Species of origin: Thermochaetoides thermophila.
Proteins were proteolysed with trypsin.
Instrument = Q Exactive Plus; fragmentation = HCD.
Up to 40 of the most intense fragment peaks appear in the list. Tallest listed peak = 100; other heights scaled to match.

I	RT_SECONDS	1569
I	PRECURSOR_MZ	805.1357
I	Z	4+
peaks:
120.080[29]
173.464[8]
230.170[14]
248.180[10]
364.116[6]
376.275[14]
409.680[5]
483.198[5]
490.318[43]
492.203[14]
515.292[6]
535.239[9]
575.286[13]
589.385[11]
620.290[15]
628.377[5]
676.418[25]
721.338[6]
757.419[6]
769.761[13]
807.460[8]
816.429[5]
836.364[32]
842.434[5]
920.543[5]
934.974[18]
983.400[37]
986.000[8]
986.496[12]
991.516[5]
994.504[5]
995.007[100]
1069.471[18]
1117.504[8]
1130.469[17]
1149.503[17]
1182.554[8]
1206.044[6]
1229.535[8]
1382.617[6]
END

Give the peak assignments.
  120.080 immonium F
  230.170 whole tag
  364.116 internal TDM[Oxidation]
  376.275 y1
  490.318 y2
  589.385 y3
  620.290 b4
  676.418 y4
  721.338 b5
  807.460 y5
  836.364 b6
  920.543 y6
  983.400 b7
  986.000 y16-H2O++
  986.496 y16-NH3++
  995.007 y16++
  1130.469 b8
  1149.503 b19++
  1206.044 b20++
  1229.535 b9

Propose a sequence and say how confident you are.
[TMT6plex]-DSGMTDM[Oxidation]FVPC[Carbamidomethyl]GGRPESIDLMSVNK[TMT6plex] (99%)

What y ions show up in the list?
y1, y2, y3, y4, y5, y6 and y16.